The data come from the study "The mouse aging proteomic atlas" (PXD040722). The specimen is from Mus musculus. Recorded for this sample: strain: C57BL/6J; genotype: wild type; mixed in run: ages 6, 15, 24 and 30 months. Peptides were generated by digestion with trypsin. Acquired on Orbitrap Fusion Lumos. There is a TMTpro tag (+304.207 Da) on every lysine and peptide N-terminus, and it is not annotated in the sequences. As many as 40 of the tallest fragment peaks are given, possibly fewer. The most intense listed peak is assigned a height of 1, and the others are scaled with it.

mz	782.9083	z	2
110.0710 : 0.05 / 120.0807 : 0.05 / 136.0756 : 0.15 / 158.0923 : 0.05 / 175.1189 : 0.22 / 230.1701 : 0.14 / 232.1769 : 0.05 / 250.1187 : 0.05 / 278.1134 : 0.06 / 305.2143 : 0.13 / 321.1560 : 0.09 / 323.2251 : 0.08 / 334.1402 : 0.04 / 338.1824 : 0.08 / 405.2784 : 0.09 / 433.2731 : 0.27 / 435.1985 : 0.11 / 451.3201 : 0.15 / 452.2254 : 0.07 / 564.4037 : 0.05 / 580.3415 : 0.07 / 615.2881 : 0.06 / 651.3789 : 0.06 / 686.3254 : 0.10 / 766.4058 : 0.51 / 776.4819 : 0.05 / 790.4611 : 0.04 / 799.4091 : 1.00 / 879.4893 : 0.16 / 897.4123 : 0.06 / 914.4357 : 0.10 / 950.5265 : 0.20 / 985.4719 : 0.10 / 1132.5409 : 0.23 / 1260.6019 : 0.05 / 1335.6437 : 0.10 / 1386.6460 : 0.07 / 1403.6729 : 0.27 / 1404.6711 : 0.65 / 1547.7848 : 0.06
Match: QFADIAYNYR
Conf.: very high
PTMs: only the fixed ones
Molecular formula: C66[13C]7H106N16[15N]2O20
Calculated mass: 1563.8006 Da
Precursor mass error: +0.9 ppm
Intensity explained: 69%
Bond coverage: 9 of 9
Protein's organism: Mus musculus
Measured neutral mass: 1563.802 Da
Order not shown by the fragments: none
Fragment assignments: 799.41 [y6]; 766.41 [b4]; 433.27 [b1]; 1132.54 [y9]; 175.12 [y1]; 950.53 [b6]; 879.49 [b5]; 136.08 [immonium Y]; 305.21 [intact tag]; 435.20 [y3-NH3]; 686.33 [y5]; 914.44 [y7]; 985.47 [y8]; 321.16 [y2-NH3]; 405.28 [a1]; 338.18 [y2]; 580.34 [b2]; 452.23 [y3]; 278.11 [internal-YN]; 897.41 [y7-NH3]; 651.38 [b3]; 615.29 [y4]; 120.08 [immonium F]; 158.09 [y1-NH3]; 250.12 [internal-YN-CO]; 334.14 [internal-FAD]